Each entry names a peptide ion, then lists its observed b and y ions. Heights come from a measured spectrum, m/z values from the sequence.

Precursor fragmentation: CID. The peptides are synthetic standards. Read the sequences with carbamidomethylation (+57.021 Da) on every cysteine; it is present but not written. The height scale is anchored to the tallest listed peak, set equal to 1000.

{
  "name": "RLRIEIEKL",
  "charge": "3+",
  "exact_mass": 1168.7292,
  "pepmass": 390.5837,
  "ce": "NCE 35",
  "mz_array": [132.102, 213.650, 260.197, 334.714, 372.729, 391.256, 455.777, 502.324, 519.825],
  "intensity_array": [51, 20, 20, 172, 10, 30, 485, 20, 1000],
  "ion": ["y(1)", "b(3)++", "y(2)", "b(5)++", "y(6)++", "b(6)++", "b(7)++", "y(4)", "b(8)++"]
}

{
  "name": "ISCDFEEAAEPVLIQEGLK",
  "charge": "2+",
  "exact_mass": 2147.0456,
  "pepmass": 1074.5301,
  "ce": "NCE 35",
  "mz_array": [446.261, 574.320, 687.404, 752.292, 800.488, 881.335, 894.457, 952.372, 974.472, 996.609, 1023.409, 1125.651, 1152.451, 1196.688, 1267.726, 1348.573, 1396.768, 1461.657, 1525.811, 1574.741, 1672.879, 1702.799, 1831.842],
  "intensity_array": [10, 80, 80, 20, 110, 50, 10, 110, 10, 1000, 180, 400, 410, 300, 200, 70, 120, 60, 70, 100, 30, 30, 20],
  "ion": ["y(4)", "y(5)", "y(6)", "b(6)", "y(7)", "b(7)", "y(16)++", "b(8)", "y(17)++", "y(9)", "b(9)", "y(10)", "b(10)", "y(11)", "y(12)", "b(12)", "y(13)", "b(13)", "y(14)", "b(14)", "y(15)", "b(15)", "b(16)"]
}

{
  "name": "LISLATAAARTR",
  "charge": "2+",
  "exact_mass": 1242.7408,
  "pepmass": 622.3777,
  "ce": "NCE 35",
  "mz_array": [175.119, 227.175, 276.167, 314.207, 323.193, 373.717, 409.236, 427.292, 432.268, 465.778, 484.798, 498.329, 503.305, 509.294, 535.322, 565.836, 574.342, 599.376, 645.379, 670.413, 741.451, 746.427, 812.488, 817.464, 930.548, 968.589, 1017.580, 1069.636, 1130.664],
  "intensity_array": [25, 392, 165, 418, 63, 165, 342, 89, 76, 253, 76, 139, 203, 1000, 89, 405, 392, 190, 380, 76, 51, 633, 38, 607, 203, 240, 354, 544, 13],
  "ion": ["y(1)", "b(2)", "y(2)", "b(3)", "y(6)++", "y(7)++", "y(8)++", "b(4)", "y(3)", "y(9)++", "b(10)++", "b(5)", "y(4)", "y(10)++", "b(11)++", "y(11)++", "y(5)", "b(6)", "y(6)", "b(7)", "b(8)", "y(7)", "b(9)", "y(8)", "y(9)", "b(10)", "y(10)", "b(11)", "y(11)"]
}

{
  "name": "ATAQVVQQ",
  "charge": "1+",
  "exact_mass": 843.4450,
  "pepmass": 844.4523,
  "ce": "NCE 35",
  "mz_array": [275.135, 372.188, 374.203, 471.256, 473.272, 570.325, 601.330, 672.367, 698.383],
  "intensity_array": [50, 50, 110, 390, 100, 1000, 90, 150, 850],
  "ion": ["y(2)", "b(4)", "y(3)", "b(5)", "y(4)", "b(6)", "y(5)", "y(6)", "b(7)"]
}

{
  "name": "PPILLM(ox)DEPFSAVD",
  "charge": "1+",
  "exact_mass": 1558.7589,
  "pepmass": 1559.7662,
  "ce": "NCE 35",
  "mz_array": [534.365, 635.304, 681.400, 764.346, 796.427, 925.470, 1139.493, 1169.591, 1252.577, 1256.623, 1327.660, 1365.661, 1426.729, 1462.713],
  "intensity_array": [100, 80, 240, 80, 480, 670, 20, 220, 60, 100, 420, 20, 1000, 80],
  "ion": ["b(5)", "y(6)", "b(6)", "y(7)", "b(7)", "b(8)", "y(10)", "b(10)", "y(11)", "b(11)", "b(12)", "y(12)", "b(13)", "y(13)"]
}

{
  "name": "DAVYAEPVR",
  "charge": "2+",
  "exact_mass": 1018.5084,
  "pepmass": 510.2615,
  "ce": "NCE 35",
  "mz_array": [175.119, 187.071, 286.140, 367.695, 371.240, 417.229, 449.203, 452.748, 500.283, 520.240, 571.320, 649.283, 734.383, 833.452, 845.404],
  "intensity_array": [10, 120, 340, 40, 140, 280, 200, 20, 150, 100, 410, 120, 1000, 80, 20],
  "ion": ["y(1)", "b(2)", "b(3)", "y(6)++", "y(3)", "y(7)++", "b(4)", "y(8)++", "y(4)", "b(5)", "y(5)", "b(6)", "y(6)", "y(7)", "b(8)"]
}

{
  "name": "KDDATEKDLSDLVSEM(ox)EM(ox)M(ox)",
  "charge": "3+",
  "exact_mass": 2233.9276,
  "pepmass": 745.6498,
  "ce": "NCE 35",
  "mz_array": [313.089, 442.131, 508.748, 531.241, 552.264, 589.167, 609.778, 660.284, 715.854, 718.209, 759.370, 788.378, 805.241, 823.891, 897.409, 903.405, 904.310, 938.897, 961.930, 996.410, 1016.490, 1017.394, 1035.448, 1053.924, 1132.421, 1219.453],
  "intensity_array": [40, 20, 20, 20, 40, 100, 110, 60, 1000, 200, 80, 20, 390, 180, 110, 20, 90, 20, 140, 20, 30, 40, 490, 30, 30, 20],
  "ion": ["y(2)", "y(3)", "b(9)++", "b(5)", "b(10)++", "y(4)", "b(11)++", "b(6)", "b(13)++", "y(5)", "b(14)++", "b(7)", "y(6)", "b(15)++", "b(16)++", "b(8)", "y(7)", "y(16)++", "b(17)++", "y(17)++", "b(9)", "y(8)", "b(18)++", "y(18)++", "y(9)", "y(10)"]
}

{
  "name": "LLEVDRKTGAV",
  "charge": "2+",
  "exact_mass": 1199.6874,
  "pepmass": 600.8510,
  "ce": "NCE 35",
  "mz_array": [189.123, 227.175, 246.145, 316.198, 347.193, 356.218, 363.711, 373.711, 423.246, 427.758, 455.286, 475.287, 478.282, 487.767, 506.793, 542.311, 544.309, 570.313, 631.389, 726.414, 746.416, 845.484, 854.509, 955.557, 974.527, 1012.579, 1087.611],
  "intensity_array": [42, 281, 52, 73, 52, 250, 10, 73, 250, 83, 146, 94, 375, 1000, 208, 760, 604, 406, 688, 83, 333, 500, 406, 167, 646, 52, 10],
  "ion": ["y(2)", "b(2)", "y(3)", "y(6)++", "y(4)", "b(3)", "b(6)++", "y(7)++", "y(8)++", "b(7)++", "b(4)", "y(5)", "b(8)++", "y(9)++", "b(9)++", "b(10)++", "y(10)++", "b(5)", "y(6)", "b(6)", "y(7)", "y(8)", "b(7)", "b(8)", "y(9)", "b(9)", "y(10)"]
}